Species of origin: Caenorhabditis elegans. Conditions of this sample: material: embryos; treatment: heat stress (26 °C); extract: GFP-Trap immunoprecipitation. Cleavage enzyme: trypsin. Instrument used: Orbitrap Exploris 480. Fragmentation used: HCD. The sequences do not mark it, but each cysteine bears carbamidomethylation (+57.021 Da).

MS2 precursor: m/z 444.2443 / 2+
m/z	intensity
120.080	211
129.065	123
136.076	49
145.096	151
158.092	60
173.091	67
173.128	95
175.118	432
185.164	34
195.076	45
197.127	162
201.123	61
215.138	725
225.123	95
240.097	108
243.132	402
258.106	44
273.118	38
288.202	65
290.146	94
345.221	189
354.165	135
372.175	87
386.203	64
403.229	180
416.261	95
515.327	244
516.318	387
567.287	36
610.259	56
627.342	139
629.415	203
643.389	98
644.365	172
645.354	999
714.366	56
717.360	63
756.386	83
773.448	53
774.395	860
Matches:
  IEELLDR | 90%
  LEELLDR | 10%
PTMs: none
Precursor mass error: -2.2 ppm
Explained intensity: 61%
Bonds covered: 6 of 6
Order taken from the database: none
Fragment ions for the first candidate: 158.092 y1-NH3; 175.118 y1; 215.138 a2; 225.123 b2-H2O; 243.132 b2; 273.118 y2-NH3; 290.146 y2; 354.165 b3-H2O; 372.175 b3; 386.203 y3-NH3; 403.229 y3; 627.342 y5-H2O; 645.354 y5; 756.386 y6-H2O; 774.395 y6